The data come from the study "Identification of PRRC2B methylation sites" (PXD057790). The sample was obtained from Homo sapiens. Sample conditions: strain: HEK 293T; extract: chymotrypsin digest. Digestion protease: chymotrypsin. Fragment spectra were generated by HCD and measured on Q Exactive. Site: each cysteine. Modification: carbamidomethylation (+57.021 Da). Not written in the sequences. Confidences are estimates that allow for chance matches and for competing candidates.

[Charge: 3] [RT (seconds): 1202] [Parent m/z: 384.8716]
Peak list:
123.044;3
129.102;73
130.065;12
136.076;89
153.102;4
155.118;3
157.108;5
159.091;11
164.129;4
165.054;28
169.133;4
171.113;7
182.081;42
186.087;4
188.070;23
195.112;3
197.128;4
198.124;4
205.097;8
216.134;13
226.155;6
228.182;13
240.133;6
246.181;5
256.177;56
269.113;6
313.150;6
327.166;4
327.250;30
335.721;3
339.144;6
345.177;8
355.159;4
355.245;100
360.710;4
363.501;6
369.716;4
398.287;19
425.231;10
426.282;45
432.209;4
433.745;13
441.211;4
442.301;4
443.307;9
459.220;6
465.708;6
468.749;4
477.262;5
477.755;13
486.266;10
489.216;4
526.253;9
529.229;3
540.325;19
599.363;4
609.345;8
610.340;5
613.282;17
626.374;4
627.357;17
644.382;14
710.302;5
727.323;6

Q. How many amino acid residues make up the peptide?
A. 10 residues in total.

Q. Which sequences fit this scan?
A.
1. RVVANSKESY (99%)

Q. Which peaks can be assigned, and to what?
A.
  355.245 b3
  136.076 Y immonium
  256.177 b2
  426.282 b4
  182.081 y1
  327.250 a3
  398.287 a4
  540.325 b5
  613.282 y5
  627.357 b6
  228.182 a2
  433.745 b8-H2O 2+
  477.755 b9-NH3 2+
  216.134 SK internal
  486.266 b9 2+
  526.253 y4
  345.177 SKE internal
  609.345 b6-H2O
  171.113 VA internal
  727.323 y6
  459.220 NSKE internal
  269.113 y2
  710.302 y6-NH3
  477.262 b9-H2O 2+
  186.087 AN internal
  369.716 b7-NH3 2+
  432.209 SKES internal
  327.166 SKE-H2O internal
  599.363 a6
  198.124 SK-H2O internal
  355.159 y6-H2O 2+

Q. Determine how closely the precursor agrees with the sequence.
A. m/z (calc) = 384.8718; error = -0.4 ppm.

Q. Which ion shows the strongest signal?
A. The m/z 355.245 peak is b3, meaning the first 3 residues (RVV), charge 1+.

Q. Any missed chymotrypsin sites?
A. No, none.

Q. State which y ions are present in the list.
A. y1, y2, y4, y5 and y6.